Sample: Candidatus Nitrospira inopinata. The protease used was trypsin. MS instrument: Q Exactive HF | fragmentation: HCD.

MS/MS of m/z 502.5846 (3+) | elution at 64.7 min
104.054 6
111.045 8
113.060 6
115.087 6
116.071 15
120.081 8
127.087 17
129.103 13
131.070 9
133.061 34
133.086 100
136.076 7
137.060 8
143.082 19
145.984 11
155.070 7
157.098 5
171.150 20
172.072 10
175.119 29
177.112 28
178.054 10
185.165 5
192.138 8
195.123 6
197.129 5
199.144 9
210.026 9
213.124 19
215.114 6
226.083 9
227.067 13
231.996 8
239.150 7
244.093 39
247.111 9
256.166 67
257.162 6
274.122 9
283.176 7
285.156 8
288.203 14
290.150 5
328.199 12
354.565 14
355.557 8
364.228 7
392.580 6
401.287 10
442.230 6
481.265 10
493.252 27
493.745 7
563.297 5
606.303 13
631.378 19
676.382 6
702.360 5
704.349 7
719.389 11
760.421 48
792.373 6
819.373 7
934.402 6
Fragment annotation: no assignments
Plausible peptides: none found
Observed mass: 1504.732 Da